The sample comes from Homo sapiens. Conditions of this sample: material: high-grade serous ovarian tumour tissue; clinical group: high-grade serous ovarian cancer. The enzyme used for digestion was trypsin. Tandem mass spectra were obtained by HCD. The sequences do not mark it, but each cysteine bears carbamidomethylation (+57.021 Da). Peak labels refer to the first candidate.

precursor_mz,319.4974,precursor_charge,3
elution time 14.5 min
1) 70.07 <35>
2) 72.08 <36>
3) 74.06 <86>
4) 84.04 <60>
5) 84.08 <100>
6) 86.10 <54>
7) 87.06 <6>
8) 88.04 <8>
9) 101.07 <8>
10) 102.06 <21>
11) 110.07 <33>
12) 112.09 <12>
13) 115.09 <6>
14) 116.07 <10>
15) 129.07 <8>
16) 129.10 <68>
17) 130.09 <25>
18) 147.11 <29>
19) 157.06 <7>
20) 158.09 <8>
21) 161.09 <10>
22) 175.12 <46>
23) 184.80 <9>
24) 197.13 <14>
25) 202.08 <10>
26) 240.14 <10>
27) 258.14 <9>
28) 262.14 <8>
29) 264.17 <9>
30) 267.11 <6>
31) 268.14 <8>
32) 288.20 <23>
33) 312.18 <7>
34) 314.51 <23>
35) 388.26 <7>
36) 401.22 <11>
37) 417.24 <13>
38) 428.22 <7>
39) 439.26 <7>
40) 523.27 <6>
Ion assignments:
147.11	y1 +K
74.06	y1²⁺
388.26	y3 +LQ
428.22	y7²⁺
129.10	y1-H2O
130.09	y1-NH3
258.14	y2-NH3
161.09	a2
84.04	imm. E-H2O
84.08	imm. K-NH3
86.10	imm. L/I
87.06	imm. N
101.07	imm. Q
102.06	imm. E
110.07	imm. H
Likeliest peptide: TSNEHLQK [0.90]
Mass error: -2.0 ppm; Share of listed intensity explained: 61%; Organism: Homo sapiens; Neutral mass: 955.470 Da; Stretches of unproven order: S2-H5, L6-Q7